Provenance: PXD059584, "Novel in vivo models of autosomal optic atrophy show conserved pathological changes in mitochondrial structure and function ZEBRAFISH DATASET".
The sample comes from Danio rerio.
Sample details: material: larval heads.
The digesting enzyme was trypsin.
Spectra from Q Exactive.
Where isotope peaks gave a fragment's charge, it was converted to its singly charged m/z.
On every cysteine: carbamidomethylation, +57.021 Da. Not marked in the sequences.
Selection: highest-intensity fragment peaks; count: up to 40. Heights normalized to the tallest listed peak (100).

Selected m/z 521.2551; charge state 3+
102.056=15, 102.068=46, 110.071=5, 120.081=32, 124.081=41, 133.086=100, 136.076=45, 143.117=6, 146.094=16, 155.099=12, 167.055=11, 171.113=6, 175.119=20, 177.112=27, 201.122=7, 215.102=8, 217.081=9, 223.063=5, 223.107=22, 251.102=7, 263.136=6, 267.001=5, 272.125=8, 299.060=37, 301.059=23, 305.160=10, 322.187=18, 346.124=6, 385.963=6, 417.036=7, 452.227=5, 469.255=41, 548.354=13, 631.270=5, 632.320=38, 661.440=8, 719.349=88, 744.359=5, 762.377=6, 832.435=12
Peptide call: VDGLSEEISYFFR 99%
Elemental formula: C72H104N16O23
Calculated mass: 1560.7460 Da
Backbone bonds with an ion: 8 of 12
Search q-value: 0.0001
Source protein: Titin isoform X1 (ttn.2, A0AC58GHF7)
Protein's organism: Danio rerio
Residues whose order the peaks leave open: V1-D2, L4-E7
Identified fragments:
m/z 102.06: imm E
m/z 120.08: imm F
m/z 136.08: imm Y
m/z 143.12: int. GL-CO
m/z 171.11: int. GL
m/z 175.12: y1
m/z 201.12: int. LS
m/z 215.10: b2
m/z 217.08: int. SE
m/z 223.11: int. SY-CO
m/z 251.10: int. SY
m/z 272.13: b3
m/z 305.16: y2-NH3
m/z 322.19: y2
m/z 346.12: int. SEE
m/z 452.23: y3-NH3
m/z 469.26: y3
m/z 632.32: y4
m/z 719.35: y5
m/z 832.44: y6